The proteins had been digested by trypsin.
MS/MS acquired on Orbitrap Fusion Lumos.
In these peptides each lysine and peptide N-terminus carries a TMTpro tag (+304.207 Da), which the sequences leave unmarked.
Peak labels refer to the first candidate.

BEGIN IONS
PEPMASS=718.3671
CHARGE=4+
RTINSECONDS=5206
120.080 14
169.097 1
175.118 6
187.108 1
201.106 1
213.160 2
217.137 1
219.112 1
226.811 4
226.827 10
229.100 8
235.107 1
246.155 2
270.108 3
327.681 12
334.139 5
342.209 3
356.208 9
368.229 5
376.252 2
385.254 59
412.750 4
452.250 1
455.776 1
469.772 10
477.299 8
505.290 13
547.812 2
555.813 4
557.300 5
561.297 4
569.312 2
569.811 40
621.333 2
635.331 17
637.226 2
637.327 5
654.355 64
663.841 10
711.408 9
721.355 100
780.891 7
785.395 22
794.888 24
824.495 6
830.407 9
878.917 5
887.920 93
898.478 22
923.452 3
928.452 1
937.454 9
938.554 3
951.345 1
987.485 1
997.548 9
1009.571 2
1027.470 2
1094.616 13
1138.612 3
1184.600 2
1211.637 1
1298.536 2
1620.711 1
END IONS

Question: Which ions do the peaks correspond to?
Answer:
175.118: y1 +R
385.254: y3 +PL
557.300: y5 +GD
654.355: y6 +P
327.681: y6²⁺
785.395: y7 +M
898.478: y8 +L
997.548: y9 +V
1211.637: y11 +DV
376.252: b1 +A
477.299: b2 +T
711.408: b4 +PH
356.208: b4²⁺
824.495: b5 +I
412.750: b5²⁺
469.772: b6²⁺ +N
1009.571: b7 +A
505.290: b7²⁺
1138.612: b8 +E
569.811: b8²⁺
635.331: b9²⁺ +M
663.841: b10²⁺ +G
721.355: b11²⁺ +D
794.888: b12²⁺ +F
830.407: b13²⁺ +A
887.920: b14²⁺ +D
937.454: b15²⁺ +V
368.229: y3-NH3
637.327: y6-NH3
561.297: b8-NH3²⁺
878.917: b14-H2O²⁺
928.452: b15-H2O²⁺
201.106: internal MP-CO
213.160: internal VL
219.112: internal FA
229.100: internal MP
270.108: internal PGD
334.139: internal DFA
120.080: imm. F

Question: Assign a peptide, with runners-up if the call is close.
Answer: ATPHINAEMGDFADVVLMPGDPLR, very high

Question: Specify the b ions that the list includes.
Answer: b1, b2, b4, b5, b6, b7, b8, b9, b10, b11, b12, b13, b14 and b15.